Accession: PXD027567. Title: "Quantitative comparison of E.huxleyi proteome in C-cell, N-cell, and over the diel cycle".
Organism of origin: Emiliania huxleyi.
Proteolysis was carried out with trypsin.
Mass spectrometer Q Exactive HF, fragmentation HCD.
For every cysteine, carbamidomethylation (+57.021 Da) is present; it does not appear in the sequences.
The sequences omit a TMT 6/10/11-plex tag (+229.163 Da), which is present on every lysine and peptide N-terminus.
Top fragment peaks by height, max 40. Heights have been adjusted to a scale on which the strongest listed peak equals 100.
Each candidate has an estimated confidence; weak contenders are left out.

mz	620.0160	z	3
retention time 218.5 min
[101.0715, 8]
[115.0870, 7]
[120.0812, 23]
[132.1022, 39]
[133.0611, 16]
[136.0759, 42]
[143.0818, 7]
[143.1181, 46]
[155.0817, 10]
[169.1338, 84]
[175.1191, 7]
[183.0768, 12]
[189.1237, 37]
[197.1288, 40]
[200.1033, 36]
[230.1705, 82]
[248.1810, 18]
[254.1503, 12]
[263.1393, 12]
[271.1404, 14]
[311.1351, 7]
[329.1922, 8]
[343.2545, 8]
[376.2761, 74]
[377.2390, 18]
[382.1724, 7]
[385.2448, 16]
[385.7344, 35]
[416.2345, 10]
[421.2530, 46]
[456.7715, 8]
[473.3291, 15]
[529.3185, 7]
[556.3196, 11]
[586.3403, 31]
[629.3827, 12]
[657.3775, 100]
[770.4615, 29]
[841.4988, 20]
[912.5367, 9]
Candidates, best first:
1) GELGALAAQAQAYPVGL (99%)
Modified residues: only the fixed ones
Formula: C81[13C]4H137N20[15N]O25
Calculated mass: 1857.0199 Da
Share of listed intensity explained: 46%
Bonds covered: 10 of 16
Peak labels: 101.0715 imm(Q); 132.1022 y1; 136.0759 imm(Y); 189.1237 y2; 230.1705 intact tag; 254.1503 int. PVG; 271.1404 int. AAQ; 385.2448 y4; 416.2345 b2; 529.3185 b3; 586.3403 b4; 629.3827 a5; 657.3775 b5; 770.4615 b6; 841.4988 b7; 912.5367 b8